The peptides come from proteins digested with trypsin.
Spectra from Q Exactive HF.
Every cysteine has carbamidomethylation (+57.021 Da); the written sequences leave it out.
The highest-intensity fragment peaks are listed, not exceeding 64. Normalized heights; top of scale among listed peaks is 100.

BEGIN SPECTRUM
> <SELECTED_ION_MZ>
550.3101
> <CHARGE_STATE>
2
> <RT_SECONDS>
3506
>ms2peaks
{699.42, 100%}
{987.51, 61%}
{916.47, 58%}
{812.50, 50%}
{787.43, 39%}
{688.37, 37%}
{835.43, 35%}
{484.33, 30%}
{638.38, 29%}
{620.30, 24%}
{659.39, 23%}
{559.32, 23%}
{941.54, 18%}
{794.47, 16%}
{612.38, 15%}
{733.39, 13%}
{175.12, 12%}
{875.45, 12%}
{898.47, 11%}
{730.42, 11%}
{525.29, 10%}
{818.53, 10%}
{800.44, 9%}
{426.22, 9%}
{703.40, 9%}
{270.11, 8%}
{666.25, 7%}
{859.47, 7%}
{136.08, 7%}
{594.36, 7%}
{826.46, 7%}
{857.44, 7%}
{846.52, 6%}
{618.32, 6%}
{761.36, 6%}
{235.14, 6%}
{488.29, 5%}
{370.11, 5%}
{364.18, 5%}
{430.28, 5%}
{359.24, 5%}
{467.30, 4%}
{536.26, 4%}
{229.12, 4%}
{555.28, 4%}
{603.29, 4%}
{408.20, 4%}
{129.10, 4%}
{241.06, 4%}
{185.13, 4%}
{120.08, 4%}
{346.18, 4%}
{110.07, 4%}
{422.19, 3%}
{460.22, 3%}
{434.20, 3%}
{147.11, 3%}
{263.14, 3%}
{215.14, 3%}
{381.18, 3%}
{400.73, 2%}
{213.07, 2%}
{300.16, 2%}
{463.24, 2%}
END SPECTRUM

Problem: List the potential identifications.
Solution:
1. ASELSQPLVR, near certain, 99%

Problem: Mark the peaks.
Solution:
175.12 → y1
270.11 → b3-H2O
467.30 → y4-NH3
484.33 → y4
612.38 → y5
699.42 → y6
812.50 → y7
941.54 → y8

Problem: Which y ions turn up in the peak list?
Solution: y1, y4, y5, y6, y7 and y8.

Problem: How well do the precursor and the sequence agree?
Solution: The deviation from the calculated m/z of 550.3089 is +2.1 ppm.